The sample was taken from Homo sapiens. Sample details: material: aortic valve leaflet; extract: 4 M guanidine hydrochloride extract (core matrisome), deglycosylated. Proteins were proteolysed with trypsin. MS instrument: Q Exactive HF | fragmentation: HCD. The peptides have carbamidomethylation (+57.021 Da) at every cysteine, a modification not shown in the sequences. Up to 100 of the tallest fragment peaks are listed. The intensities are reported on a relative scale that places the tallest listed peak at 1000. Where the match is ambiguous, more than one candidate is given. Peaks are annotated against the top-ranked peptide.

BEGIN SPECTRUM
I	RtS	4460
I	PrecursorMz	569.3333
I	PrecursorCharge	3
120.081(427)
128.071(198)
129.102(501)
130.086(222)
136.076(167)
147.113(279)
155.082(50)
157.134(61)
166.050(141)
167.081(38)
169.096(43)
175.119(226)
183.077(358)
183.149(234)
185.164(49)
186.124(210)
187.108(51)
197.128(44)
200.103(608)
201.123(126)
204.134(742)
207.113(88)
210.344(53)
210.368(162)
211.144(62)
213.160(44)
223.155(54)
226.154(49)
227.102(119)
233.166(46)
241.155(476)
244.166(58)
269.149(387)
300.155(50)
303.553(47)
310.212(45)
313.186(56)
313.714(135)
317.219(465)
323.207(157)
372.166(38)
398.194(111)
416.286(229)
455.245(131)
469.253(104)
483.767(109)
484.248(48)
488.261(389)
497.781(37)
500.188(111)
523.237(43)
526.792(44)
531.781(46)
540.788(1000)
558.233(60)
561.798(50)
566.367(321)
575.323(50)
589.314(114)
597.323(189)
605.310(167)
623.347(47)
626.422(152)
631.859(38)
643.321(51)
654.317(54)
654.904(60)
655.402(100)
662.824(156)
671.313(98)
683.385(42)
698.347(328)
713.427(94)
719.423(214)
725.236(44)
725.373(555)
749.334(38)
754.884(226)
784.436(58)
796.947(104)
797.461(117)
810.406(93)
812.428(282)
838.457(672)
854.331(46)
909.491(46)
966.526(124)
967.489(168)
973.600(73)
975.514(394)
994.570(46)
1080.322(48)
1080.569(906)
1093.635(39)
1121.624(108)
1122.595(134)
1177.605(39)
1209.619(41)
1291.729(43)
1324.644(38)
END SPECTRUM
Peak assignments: 147.113 is y1+; 204.134 is y2+; 317.219 is y3+; 416.286 is y4+; 626.422 is y6+; 313.714 is y6++; 654.904 is y12++; 719.423 is y13++; 269.149 is b2+; 398.194 is b3+; 966.526 is b8+; 483.767 is b8++; 1080.569 is b9+; 540.788 is b9++; 589.314 is b10++; 129.102 is y1-H2O+; 130.086 is y1-NH3+; 186.124 is y2-H2O+; 187.108 is y2-NH3+; 531.781 is b9-H2O++; 241.155 is a2+; 300.155 is int. LEG; 310.212 is int. PIV
Sequence: (+26)-IEEIRLEGNPIVLGK
Est. probability: 50%
Other contenders: nothing close
Measured neutral mass: 1704.978 Da